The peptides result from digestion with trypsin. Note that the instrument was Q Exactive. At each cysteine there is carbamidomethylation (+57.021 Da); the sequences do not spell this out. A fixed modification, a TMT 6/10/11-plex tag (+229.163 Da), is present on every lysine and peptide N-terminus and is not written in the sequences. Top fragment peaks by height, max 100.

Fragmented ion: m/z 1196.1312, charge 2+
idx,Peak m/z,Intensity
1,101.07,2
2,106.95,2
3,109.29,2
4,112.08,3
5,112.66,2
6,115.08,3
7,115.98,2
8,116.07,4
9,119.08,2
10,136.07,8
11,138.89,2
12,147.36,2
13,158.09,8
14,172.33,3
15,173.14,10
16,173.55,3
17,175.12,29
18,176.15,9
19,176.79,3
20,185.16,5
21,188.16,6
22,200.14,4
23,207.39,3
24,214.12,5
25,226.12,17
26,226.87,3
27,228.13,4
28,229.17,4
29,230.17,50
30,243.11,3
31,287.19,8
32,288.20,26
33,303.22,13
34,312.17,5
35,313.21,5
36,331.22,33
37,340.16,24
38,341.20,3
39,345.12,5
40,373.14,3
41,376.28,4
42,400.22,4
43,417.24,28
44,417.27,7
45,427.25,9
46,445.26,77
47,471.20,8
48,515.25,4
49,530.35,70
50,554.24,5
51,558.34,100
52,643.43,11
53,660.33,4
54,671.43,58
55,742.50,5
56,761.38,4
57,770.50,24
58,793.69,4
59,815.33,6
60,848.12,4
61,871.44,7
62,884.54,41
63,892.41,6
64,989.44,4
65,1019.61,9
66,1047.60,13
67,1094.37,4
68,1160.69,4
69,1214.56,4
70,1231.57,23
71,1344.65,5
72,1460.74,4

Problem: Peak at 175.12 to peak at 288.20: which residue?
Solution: Taking the difference yields 113.08, in agreement with leucine or isoleucine (L/I), residue mass 113.08.

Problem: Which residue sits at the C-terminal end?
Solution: Residue: arginine (R).

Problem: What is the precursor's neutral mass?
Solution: Multiplying (m/z − 1.00728) by 2 gives a neutral mass of 2390.248 Da.

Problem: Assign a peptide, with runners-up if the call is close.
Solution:
* TNLIVNYLPQNMTQDELR, 99%

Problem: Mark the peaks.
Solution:
  558.34 b3
  445.26 b2
  530.35 a3
  671.43 b4
  230.17 tag ion
  884.54 b6
  331.22 b1
  175.12 y1
  417.24 y3
  288.20 y2
  770.50 b5
  340.16 int(PQN)
  1231.57 y10
  226.12 int(PQ)
  1047.60 b7
  303.22 a1
  643.43 a4
  427.25 b2-H2O
  1019.61 a7
  471.20 int(PQNM)
  892.41 y7
  1344.65 y11
  214.12 int(VN)
  742.50 a5
  1160.69 b8
  761.38 y6
  200.14 int(NL-CO)
  400.22 y3-NH3
  989.44 y8-NH3
  1214.56 y10-NH3
  660.33 y5
  228.13 int(NL)
  515.25 y4-NH3
  243.11 int(QN)
  373.14 int(QDE)